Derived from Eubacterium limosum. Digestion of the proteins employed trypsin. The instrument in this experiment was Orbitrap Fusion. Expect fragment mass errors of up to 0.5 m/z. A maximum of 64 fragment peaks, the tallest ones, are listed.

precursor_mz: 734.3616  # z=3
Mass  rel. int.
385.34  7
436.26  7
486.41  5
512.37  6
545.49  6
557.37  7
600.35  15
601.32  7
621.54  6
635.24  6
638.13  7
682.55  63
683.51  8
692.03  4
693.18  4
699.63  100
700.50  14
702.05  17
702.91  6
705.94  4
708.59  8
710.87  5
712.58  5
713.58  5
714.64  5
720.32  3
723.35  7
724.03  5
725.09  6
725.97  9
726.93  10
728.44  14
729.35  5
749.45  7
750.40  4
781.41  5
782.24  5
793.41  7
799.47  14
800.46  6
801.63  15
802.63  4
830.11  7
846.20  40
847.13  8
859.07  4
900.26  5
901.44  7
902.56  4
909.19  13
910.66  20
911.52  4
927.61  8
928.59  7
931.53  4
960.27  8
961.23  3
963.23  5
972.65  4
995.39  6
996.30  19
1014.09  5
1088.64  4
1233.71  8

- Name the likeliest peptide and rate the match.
  1) YLNKDDPNQWQAQGGTPLR (prob. 0.99)

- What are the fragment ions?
  846.20,b7
702.05,b11++
801.63,b13++
600.35,y6
728.44,y7
799.47,y8
909.19,b16++
726.93,y13++
847.13,b7 13C
927.61,y9
601.32,y6 13C
385.34,y3
557.37,y10++
749.45,b6
830.11,b14++
800.46,y8 13C
621.54,y11++
729.35,y7 13C
781.41,y8-H2O
486.41,y4
1014.09,b18++
1088.64,b9
750.40,b6 13C

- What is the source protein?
  Trimethylamine---corrinoid protein Co-methyltransferase (B2M23_18940, A0AAC9QXN6), residues 421 to 439 (shared; other genes: 1).

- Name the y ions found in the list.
  y3, y4, y6, y7, y8, y9, y10, y11 and y13.

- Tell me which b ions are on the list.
  b6, b7, b9, b11, b13, b14, b16 and b18.